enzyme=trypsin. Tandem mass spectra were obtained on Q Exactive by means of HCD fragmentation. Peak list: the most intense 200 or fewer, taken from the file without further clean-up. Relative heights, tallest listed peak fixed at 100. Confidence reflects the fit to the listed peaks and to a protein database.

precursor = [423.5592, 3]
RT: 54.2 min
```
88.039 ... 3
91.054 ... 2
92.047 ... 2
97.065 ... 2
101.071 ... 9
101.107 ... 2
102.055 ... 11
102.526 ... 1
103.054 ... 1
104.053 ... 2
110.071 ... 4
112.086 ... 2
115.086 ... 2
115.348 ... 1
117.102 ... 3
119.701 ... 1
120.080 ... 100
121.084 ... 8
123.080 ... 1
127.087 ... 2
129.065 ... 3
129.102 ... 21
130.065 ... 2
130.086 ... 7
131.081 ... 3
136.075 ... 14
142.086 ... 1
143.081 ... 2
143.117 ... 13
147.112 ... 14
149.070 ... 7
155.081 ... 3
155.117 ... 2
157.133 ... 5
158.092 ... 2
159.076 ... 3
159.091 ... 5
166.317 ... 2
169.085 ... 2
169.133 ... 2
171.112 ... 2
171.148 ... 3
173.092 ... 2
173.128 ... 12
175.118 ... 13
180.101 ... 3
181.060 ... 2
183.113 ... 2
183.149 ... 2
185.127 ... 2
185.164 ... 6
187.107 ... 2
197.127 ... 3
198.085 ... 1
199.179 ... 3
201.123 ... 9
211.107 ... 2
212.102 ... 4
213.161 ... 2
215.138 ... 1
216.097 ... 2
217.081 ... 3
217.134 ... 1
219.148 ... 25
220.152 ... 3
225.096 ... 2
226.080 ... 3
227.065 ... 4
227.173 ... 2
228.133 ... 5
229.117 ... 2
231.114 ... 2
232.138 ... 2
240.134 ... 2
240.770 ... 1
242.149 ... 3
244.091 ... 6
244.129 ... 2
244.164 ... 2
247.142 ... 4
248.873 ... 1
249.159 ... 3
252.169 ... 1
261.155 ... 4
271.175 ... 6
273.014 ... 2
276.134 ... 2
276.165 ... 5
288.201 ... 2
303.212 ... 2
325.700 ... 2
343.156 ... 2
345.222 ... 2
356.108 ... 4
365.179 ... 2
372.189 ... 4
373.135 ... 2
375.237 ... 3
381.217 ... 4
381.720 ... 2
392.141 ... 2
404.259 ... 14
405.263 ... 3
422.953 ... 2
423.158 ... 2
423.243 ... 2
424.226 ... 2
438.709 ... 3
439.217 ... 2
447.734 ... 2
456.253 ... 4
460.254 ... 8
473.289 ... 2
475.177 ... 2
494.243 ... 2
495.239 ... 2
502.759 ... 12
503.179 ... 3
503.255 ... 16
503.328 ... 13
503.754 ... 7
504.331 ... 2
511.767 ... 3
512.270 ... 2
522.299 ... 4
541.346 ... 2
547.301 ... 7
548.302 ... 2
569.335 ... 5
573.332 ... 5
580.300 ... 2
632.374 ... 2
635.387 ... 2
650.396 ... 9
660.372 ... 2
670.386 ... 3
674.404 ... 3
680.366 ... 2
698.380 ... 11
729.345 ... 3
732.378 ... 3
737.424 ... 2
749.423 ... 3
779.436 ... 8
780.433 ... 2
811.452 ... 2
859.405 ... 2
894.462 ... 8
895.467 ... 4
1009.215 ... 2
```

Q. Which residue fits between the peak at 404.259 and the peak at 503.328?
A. The gap comes to 99.069. The residue that fits is valine (V), residue mass 99.068.

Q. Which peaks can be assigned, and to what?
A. [(88.039, "immonium D"), (101.071, "immonium Q"), (101.107, "immonium K"), (102.055, "immonium E"), (112.086, "immonium R-NH3"), (120.080, "immonium F"), (121.084, "immonium F isotope"), (129.102, "y1-H2O"), (130.086, "y1-NH3"), (147.112, "y1"), (173.128, "int(VT-CO)"), (183.113, "int(VT-H2O)"), (201.123, "int(VT)"), (216.097, "int(QD-CO)"), (219.148, "a2"), (220.152, "a2 isotope"), (228.133, "int(VQ)"), (244.091, "int(QD)"), (247.142, "b2"), (252.169, "y4^2"), (303.212, "y2"), (325.700, "y5^2"), (373.135, "int(QDE)"), (381.217, "y6-H2O^2"), (381.720, "y6-H2O^2 isotope"), (392.141, "int(DEF)"), (404.259, "y3"), (405.263, "y3 isotope"), (439.217, "y7-NH3^2"), (447.734, "y7^2"), (502.759, "y8-H2O^2"), (503.255, "y8-NH3^2"), (503.328, "y4"), (503.754, "y8-NH3^2 isotope"), (504.331, "y4 isotope"), (511.767, "y8^2"), (512.270, "y8^2 isotope"), (650.396, "y5"), (779.436, "y6"), (780.433, "y6 isotope"), (894.462, "y7"), (895.467, "y7 isotope")]

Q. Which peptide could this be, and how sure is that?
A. FVQDEFVTRK [99%]

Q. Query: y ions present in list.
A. y1, y2, y3, y4, y5, y6, y7 and y8.

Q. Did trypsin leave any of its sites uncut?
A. n = 1; after R9.

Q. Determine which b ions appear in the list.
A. b2.

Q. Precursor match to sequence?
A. m/z calculated: 423.5593. Resulting error: -0.2 ppm.